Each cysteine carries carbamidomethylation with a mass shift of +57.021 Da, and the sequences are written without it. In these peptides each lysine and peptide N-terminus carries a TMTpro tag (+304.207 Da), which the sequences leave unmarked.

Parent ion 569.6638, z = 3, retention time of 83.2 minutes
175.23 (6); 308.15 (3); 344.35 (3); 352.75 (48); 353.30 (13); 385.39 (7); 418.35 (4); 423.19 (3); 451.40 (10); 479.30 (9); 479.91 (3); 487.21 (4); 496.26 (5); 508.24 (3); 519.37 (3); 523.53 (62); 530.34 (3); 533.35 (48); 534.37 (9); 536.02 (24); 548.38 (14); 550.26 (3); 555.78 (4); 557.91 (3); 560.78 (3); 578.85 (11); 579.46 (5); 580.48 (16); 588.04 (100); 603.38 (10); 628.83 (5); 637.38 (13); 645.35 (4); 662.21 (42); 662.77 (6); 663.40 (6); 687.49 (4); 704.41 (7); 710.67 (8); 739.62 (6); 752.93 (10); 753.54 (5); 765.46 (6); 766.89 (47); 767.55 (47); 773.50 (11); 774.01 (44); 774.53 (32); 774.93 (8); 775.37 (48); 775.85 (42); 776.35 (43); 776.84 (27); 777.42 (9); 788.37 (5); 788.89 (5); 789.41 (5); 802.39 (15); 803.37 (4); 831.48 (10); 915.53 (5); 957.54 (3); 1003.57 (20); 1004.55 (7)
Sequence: LDELIDRYPLR
Chance of being right: 99%
Chemical formula: C71[13C]7H128N18[15N]2O22 | Mass error: +0.5 ppm | Bond coverage: 9 of 10 | From protein: Adenylosuccinate lyase (KY5_0401, A0A291Q115) | Protein positions: 183-193 | Species: Streptomyces formicae | Observed mass: 1705.970 Da | Residues whose order the peaks leave open: I5-D6
Annotated peaks: y1 at 175.23, y3 at 385.39, y4 at 548.38, y5 at 704.41, y5 2+ at 352.75, y8 2+ at 523.53, y9 2+ at 588.04, b1 at 418.35, b2 at 533.35, b4 at 775.37, b6 at 1003.57, b7 2+ at 580.48, b9 2+ at 710.67, b10 2+ at 766.89, y4-H2O at 530.34, y6-NH3 at 802.39, y9-H2O 2+ at 578.85, b8 2+ or b3 at 662.21, b2 iso1 at 534.37, y6-NH3 iso1 at 803.37, b6 iso1 at 1004.55

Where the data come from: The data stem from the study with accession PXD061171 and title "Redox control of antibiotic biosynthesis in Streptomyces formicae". Sample species: Streptomyces formicae. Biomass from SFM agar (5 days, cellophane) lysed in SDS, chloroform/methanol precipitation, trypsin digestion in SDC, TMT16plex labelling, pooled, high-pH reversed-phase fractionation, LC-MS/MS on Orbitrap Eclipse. Cleaved with trypsin. Instrument and fragmentation method: Orbitrap Eclipse, CID. Fragment tolerance: 0.5 m/z.